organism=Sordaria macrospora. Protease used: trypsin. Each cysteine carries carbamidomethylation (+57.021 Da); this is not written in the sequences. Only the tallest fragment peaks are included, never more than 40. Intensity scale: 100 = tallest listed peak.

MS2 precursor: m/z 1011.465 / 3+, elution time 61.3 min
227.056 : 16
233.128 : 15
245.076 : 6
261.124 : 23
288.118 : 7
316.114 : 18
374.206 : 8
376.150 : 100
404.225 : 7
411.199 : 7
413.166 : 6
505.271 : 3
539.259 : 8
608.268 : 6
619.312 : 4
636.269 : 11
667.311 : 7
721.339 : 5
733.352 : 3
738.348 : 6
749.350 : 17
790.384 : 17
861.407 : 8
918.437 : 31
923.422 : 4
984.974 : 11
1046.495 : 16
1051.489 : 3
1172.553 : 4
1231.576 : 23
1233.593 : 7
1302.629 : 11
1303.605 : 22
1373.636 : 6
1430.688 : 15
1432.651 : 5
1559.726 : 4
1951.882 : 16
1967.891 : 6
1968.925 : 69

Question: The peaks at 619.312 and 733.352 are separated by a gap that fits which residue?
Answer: The interval measures 114.040 and matches asparagine (N), residue mass 114.043.

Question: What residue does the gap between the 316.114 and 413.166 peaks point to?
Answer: That is a gap of 97.052, so it matches proline (P) (residue mass 97.053).

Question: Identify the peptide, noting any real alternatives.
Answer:
- [Acetyl]-SDAPYDPYIPAGGQQGAAGQQGAGNNTGTAR (very strong, 99%)

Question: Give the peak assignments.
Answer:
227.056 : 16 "?"
233.128 : 15 "internal-PY-CO"
245.076 : 6 "b2"
261.124 : 23 "internal-PY"
288.118 : 7 "a3"
316.114 : 18 "b3"
374.206 : 8 "internal-PYI"
376.150 : 100 "internal-PYD"
404.225 : 7 "y4"
411.199 : 7 "internal-PAGGQ"
413.166 : 6 "b4"
505.271 : 3 "y5"
539.259 : 8 "internal-PAGGQQ"
608.268 : 6 "?"
619.312 : 4 "y6"
636.269 : 11 "internal-PYDPY"
667.311 : 7 "?"
721.339 : 5 "?"
733.352 : 3 "y7"
738.348 : 6 "?"
749.350 : 17 "internal-PYDPYI"
790.384 : 17 "y8"
861.407 : 8 "y9"
918.437 : 31 "y10"
923.422 : 4 "?"
984.974 : 11 "y22^2"
1046.495 : 16 "y11"
1051.489 : 3 "?"
1172.553 : 4 "?"
1231.576 : 23 "y13"
1233.593 : 7 "?"
1302.629 : 11 "y14"
1303.605 : 22 "?"
1373.636 : 6 "y15"
1430.688 : 15 "y16"
1432.651 : 5 "?"
1559.726 : 4 "?"
1951.882 : 16 "y22-NH3"
1967.891 : 6 "?"
1968.925 : 69 "y22"

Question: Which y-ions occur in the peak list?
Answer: y4, y5, y6, y7, y8, y9, y10, y11, y13, y14, y15, y16 and y22.

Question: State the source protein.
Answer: V-SNARE coiled-coil homology domain-containing protein (SMACR_01257, A0A8S9A053), residues 2 to 32.